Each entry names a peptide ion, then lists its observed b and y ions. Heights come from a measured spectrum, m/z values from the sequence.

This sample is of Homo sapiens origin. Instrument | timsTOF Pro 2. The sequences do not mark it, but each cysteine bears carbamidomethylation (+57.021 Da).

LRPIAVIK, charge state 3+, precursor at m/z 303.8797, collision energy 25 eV
260.197: 756 <y(2)>
270.192: 539 <b(2)>
359.265: 999 <y(3)>
367.245: 694 <b(3)>
430.302: 280 <y(4)>
480.329: 937 <b(4)>
543.386: 310 <y(5)>
551.366: 357 <b(5)>
650.435: 357 <b(6)>

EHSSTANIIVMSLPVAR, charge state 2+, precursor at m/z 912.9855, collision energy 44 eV
267.109: 601 <b(2)>
354.141: 760 <b(3)>
441.173: 267 <b(4)>
442.277: 562 <y(4)>
542.221: 971 <b(5)>
555.361: 272 <y(5)>
613.258: 221 <b(6)>
642.393: 999 <y(6)>
727.301: 505 <b(7)>
773.434: 363 <y(7)>
840.385: 636 <b(8)>
872.502: 738 <y(8)>
953.469: 517 <b(9)>
985.586: 397 <y(9)>
1052.537: 193 <b(10)>
1098.670: 454 <y(10)>
1183.578: 386 <b(11)>
1212.713: 352 <y(11)>
1283.750: 318 <y(12)>
1384.798: 290 <y(13)>
1471.830: 165 <y(14)>
1558.862: 352 <y(15)>

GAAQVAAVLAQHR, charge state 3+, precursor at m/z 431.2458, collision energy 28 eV
220.622: 28 <y(3)^2+>
312.178: 248 <y(2)>
312.682: 355 <y(5)^2+>
362.217: 239 <y(6)^2+>
427.230: 342 <b(5)>
433.254: 28 <y(8)^2+>
440.236: 254 <y(3)>
482.788: 342 <y(9)^2+>
511.274: 999 <y(4)>
569.304: 229 <b(7)>
624.358: 468 <y(5)>
723.426: 189 <y(6)>
794.463: 770 <y(7)>
865.500: 754 <y(8)>
964.569: 336 <y(9)>

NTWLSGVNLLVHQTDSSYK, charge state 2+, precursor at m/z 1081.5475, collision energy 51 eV
402.177: 999 <b(3)>
484.240: 989 <y(4)>
515.261: 708 <b(4)>
599.267: 708 <y(5)>
602.293: 749 <b(5)>
758.383: 770 <b(7)>
828.373: 500 <y(7)>
965.432: 406 <y(8)>
1064.501: 759 <y(9)>
1197.663: 291 <b(11)>
1290.669: 323 <y(11)>
1404.712: 229 <y(12)>

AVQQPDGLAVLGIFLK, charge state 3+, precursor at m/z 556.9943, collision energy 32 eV
407.265: 596 <y(3)>
427.230: 459 <b(4)>
520.349: 483 <y(4)>
577.371: 926 <y(5)>
639.310: 588 <b(6)>
690.455: 572 <y(6)>
696.331: 612 <b(7)>
789.523: 741 <y(7)>
809.415: 999 <b(8)>
860.560: 693 <y(8)>
880.452: 556 <b(9)>
979.521: 346 <b(10)>
1030.666: 475 <y(10)>

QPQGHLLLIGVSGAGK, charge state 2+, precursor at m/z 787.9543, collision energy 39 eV
275.171: 421 <y(3)>
332.193: 911 <y(4)>
354.177: 735 <b(3)>
411.199: 793 <b(4)>
419.225: 999 <y(5)>
548.258: 88 <b(5)>
575.315: 793 <y(7)>
688.399: 186 <y(8)>
774.426: 343 <b(7)>
801.483: 872 <y(9)>
887.510: 450 <b(8)>
914.567: 558 <y(10)>
1000.594: 558 <b(9)>
1027.651: 715 <y(11)>
1057.615: 793 <b(10)>
1156.684: 783 <b(11)>
1221.731: 509 <y(13)>

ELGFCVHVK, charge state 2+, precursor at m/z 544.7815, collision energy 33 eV
383.240: 999 <y(3)>
482.309: 340 <y(4)>
642.339: 659 <y(5)>
706.323: 477 <b(6)>
789.408: 178 <y(6)>
843.382: 299 <b(7)>
846.429: 791 <y(7)>
959.513: 261 <y(8)>

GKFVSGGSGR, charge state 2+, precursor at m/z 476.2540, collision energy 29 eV
333.192: 999 <b(3)>
432.261: 72 <b(4)>
433.215: 620 <y(5)>
519.293: 620 <b(5)>
520.247: 564 <y(6)>
576.314: 701 <b(6)>
619.316: 830 <y(7)>
777.389: 419 <b(9)>